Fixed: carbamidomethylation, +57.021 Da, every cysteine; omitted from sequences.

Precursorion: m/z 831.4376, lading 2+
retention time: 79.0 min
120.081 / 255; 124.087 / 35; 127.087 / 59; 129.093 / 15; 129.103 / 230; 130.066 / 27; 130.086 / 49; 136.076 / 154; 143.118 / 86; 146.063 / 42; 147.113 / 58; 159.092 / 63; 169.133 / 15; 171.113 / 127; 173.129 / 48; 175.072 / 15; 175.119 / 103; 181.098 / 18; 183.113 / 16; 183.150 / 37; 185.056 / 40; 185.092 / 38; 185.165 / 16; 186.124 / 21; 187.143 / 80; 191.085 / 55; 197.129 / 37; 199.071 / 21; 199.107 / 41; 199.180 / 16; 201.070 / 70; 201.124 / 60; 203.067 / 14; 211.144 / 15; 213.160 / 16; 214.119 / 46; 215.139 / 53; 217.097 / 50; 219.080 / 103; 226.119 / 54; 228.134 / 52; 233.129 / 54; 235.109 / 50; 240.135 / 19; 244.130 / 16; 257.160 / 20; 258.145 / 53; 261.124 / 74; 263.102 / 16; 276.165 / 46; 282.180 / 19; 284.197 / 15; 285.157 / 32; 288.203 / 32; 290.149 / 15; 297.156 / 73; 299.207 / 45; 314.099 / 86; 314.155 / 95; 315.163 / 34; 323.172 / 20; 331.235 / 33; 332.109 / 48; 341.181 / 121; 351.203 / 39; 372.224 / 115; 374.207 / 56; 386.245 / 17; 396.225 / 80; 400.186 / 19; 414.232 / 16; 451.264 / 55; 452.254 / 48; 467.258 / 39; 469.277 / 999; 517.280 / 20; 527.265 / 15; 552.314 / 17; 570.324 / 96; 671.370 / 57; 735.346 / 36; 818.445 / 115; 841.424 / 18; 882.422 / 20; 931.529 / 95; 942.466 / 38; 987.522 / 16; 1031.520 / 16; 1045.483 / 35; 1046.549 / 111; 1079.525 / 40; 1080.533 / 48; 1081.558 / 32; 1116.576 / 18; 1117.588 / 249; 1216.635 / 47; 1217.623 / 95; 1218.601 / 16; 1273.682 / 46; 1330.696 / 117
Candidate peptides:
#1 MSLGGVADLFTTPPQK (0.90)
Modifications: none | Molecular formula: C74H120N18O23S | Calculated monoisotopic mass: 1660.8494 Da | Precursor mass error: +6.7 ppm | Share of listed intensity explained: 59% | Bond coverage: 12 of 15 | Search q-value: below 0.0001 | From protein: FHA domain-containing protein (DPMN_065973, A0A9D3YWY0) | Position in protein: 1071-1086 | Species: Dreissena polymorpha | Observed mass: 1660.861 Da | Order taken from the database: M1-S2, G5-V6, P14-Q15
Fragment assignments: y4 at 469.277 | immonium F at 120.081 | y10 at 1117.588 | y1-H2O at 129.103 | int. LG at 171.113 | y13 at 1330.696 | y3 at 372.224 | y7 at 818.445 | y9 at 1046.549 | b2 at 219.080 | y5 at 570.324 | y8 at 931.529 | b3-H2O at 314.155 | int. LG-CO at 143.118 | b2-H2O at 201.070 | int. SL at 201.124 | y1 at 147.113 | y6 at 671.370 | a2 at 191.085 | y4-H2O at 451.264 | int. PQ at 226.119 | y2-NH3 at 258.145 | int. LGG at 228.134 | y1-NH3 at 130.086 | int. SL-CO at 173.129 | y4-NH3 at 452.254 | int. GGV at 214.119 | y12 at 1273.682 | int. TP at 199.107 | int. GGVA at 285.157 | int. PPQ at 323.172 | y2-H2O at 257.160 | int. TP-H2O at 181.098 | y5-H2O at 552.314 | int. SL-H2O at 183.113 | b6-H2O at 527.265

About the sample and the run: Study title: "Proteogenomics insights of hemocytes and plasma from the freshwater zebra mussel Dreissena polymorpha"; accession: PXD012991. Sample species: Dreissena polymorpha. Peptides were produced with trypsin as the protease. The mass spectrometer used for acquisition was Q Exactive.